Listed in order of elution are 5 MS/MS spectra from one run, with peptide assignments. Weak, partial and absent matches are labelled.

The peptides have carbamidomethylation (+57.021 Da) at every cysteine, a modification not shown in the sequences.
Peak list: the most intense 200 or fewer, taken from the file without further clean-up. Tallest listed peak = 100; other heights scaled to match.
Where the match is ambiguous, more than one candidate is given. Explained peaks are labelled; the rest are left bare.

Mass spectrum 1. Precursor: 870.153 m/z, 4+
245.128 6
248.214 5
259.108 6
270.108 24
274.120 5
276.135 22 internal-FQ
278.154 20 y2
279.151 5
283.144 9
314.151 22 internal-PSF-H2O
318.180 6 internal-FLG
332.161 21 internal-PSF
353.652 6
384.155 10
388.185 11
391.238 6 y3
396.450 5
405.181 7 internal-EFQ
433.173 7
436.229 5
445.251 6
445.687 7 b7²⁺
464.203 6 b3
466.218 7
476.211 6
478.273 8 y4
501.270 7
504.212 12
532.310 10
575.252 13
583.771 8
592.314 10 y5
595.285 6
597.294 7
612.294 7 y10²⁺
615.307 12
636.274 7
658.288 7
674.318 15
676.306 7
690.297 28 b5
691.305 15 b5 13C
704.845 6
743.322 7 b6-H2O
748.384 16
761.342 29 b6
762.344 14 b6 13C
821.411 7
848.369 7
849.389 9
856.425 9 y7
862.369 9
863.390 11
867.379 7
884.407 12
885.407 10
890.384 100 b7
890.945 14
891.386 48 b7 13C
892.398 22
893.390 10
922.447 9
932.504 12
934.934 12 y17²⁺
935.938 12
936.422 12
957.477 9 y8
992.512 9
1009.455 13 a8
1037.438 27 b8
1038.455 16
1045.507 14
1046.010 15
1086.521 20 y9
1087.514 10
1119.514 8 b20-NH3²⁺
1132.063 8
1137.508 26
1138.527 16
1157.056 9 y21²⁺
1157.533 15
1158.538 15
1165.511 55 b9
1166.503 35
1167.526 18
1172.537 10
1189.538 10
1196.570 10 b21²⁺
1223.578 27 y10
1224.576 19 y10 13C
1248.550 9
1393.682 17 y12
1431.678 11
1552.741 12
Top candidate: FRCPEAEFQPSFLGMESAGIHETTYNSIMK (prob. 99%)
Bonds covered: 16 of 29; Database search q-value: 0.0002

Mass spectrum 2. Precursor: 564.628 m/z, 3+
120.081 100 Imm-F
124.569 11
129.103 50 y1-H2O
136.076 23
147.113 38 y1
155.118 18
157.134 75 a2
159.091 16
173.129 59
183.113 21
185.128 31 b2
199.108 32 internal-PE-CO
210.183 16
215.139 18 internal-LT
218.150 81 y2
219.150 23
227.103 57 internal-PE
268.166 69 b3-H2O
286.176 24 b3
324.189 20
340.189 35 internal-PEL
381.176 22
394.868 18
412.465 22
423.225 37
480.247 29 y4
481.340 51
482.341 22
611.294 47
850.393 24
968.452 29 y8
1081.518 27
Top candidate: ALTVPELTQQMFDAK (prob. 65%); alternatively AITVPELTQQMFDAK (prob. 35%)

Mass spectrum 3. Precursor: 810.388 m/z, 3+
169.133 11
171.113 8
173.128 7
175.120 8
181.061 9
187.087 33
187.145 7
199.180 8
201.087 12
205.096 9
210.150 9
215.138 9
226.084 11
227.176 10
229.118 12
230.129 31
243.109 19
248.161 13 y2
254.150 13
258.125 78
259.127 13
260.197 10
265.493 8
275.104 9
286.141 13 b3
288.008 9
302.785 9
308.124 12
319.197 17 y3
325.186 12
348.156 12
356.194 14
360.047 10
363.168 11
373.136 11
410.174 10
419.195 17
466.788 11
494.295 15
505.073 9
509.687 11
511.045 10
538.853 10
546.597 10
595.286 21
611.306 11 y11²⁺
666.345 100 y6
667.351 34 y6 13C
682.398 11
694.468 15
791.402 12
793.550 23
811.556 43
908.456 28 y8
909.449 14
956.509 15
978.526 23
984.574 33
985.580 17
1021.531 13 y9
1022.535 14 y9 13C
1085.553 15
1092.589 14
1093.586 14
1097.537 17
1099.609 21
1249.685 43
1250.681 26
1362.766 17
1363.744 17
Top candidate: GVEDLDFFIGDEAINQPSYATK (prob. 90%)
Bonds covered: 7 of 21; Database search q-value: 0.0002

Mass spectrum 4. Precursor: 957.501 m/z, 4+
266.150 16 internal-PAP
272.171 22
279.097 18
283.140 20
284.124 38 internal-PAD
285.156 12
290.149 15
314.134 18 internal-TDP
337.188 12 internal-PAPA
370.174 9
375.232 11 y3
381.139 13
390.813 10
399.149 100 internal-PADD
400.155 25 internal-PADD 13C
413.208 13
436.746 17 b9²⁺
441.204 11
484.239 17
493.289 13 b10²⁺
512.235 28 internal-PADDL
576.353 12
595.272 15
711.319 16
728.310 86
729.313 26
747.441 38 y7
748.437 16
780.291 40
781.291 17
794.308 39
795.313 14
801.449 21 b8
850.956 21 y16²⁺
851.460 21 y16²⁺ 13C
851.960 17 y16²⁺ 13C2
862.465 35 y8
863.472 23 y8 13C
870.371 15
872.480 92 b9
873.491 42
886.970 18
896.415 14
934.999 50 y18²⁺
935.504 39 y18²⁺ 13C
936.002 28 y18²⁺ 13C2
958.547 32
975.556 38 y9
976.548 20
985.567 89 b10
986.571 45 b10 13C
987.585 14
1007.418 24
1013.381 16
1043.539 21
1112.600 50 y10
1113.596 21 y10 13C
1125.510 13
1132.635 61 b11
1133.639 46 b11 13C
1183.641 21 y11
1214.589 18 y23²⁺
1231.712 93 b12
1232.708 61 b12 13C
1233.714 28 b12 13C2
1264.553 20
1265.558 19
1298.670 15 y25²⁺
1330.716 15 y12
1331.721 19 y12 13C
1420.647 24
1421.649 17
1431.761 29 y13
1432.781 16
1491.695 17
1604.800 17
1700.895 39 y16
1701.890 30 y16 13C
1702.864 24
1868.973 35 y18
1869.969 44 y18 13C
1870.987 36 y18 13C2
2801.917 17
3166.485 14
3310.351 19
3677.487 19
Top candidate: KGSITSVQAIFVPADDLTDPAPATTFAHLDATTVLSR (prob. 90%)
Bonds covered: 16 of 36; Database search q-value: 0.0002

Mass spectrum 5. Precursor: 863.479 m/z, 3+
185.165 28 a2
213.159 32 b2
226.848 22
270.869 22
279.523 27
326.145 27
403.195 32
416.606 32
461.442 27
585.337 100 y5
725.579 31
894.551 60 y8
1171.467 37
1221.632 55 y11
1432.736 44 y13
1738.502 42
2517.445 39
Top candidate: VLISITSLLTDPNPDDPLVPEIAR (prob. 60%)

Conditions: The sample under study is from Elysia crispata. The study characterises the protein composition of mucus secreted by the photosynthetic sea slug Elysia crispata. Mucus was collected from laboratory-reared adults as three pooled samples (seven animals each) to assess sampling reproducibility and annotate mucus protein functions. Sample conditions: material: mucus; time: adult. Proteins were cut into peptides with trypsin. Which instrument and fragmentation? Q Exactive and HCD.